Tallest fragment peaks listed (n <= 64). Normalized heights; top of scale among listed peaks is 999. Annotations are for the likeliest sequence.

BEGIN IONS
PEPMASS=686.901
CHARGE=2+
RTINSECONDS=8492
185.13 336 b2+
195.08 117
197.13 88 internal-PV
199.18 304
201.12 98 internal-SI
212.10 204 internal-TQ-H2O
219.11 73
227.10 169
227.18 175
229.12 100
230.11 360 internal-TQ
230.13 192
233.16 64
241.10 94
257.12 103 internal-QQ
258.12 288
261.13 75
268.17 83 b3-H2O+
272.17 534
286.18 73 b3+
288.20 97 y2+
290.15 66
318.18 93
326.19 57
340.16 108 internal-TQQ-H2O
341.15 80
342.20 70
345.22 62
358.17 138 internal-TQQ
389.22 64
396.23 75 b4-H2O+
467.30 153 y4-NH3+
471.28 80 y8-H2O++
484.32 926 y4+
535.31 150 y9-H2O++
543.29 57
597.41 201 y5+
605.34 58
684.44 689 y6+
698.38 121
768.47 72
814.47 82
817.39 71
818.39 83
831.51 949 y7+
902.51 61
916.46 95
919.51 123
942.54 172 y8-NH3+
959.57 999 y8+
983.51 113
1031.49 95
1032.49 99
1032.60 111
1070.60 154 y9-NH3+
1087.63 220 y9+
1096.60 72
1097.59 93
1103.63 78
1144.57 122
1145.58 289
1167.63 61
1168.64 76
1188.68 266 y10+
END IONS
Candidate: AITQQFSIPVLR
Confidence: firm
Mods: none | Molecular formula: C63H105N17O17 | Monoisotopic mass: 1371.7874 Da | Intensity explained: 59% | Bonds covered: 8 of 11 | Organism: Chlorobaculum tepidum | Measured neutral mass: 1371.787 Da | Order taken from the database: A1-I2, P9-V10, L11-R12

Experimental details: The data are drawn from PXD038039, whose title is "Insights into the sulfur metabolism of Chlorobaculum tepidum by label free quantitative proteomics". Biological source: Chlorobaculum tepidum TLS. Sample conditions: material: whole cell lysate; time: 40 hours post incubation. Peptides were produced with trypsin as the protease. Fragmentation was carried out by HCD.